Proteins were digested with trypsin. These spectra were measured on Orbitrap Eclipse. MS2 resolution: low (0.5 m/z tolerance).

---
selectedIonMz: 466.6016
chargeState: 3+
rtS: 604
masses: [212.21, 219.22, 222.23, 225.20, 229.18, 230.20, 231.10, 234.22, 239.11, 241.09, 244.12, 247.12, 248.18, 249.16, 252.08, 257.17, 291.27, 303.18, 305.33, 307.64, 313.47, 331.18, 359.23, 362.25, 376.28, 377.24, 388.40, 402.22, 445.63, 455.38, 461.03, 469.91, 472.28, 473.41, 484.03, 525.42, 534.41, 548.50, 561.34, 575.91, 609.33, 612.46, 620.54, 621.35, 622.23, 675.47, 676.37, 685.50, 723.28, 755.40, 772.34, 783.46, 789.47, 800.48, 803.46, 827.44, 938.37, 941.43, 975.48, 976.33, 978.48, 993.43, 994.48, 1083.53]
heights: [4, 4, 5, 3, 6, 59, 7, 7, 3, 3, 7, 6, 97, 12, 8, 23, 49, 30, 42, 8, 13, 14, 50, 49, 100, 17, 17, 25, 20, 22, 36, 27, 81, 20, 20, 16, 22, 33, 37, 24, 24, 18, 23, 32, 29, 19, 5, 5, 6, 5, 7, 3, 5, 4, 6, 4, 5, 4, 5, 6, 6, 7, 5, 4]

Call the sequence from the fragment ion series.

The precursor has m/z 466.6016 and charge 3+, which gives a neutral mass of 1396.783 Da.

Beginning at water plus a proton (19.018), read the y ions from the C-terminus:
y1 376.28: +357.26 = K(+229.16)
y3 561.34: +185.06 = a gap that fits A + N, or G + Q (order open)
y4 675.47: +114.13 = N
y5 789.47: +114.00 = N
Interval from the last y ion to the full peptide (MH+): 608.32 = a gap of unknown composition

b ladder, read from the N-terminal end, beginning with a proton (1.007):
b1 359.23: +358.22 = E with the terminal +229.16
b2 472.28: +113.05 = L/I
b3 609.33: +137.05 = H
b4 723.28: +113.95 = N

Partial sequence: (+229.16)-ELHNN[185.06]K(+229.16). L is written for L/I.

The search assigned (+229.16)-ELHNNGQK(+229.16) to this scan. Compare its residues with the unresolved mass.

- GQ: calculated 185.080, observed 185.06
The whole peptide comes to 1396.783 Da, against 1396.783 measured.

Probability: 99%
What each peak is: 305.33 -> b3++ | 331.18 -> a1 | 359.23 -> b1 | 362.25 -> b4++ | 376.28 -> y1 | 377.24 -> y1 iso1 | 472.28 -> b2 | 473.41 -> b2 iso1 | 561.34 -> y3 | 609.33 -> b3 | 675.47 -> y4 | 676.37 -> y4 iso1 | 723.28 -> b4 | 789.47 -> y5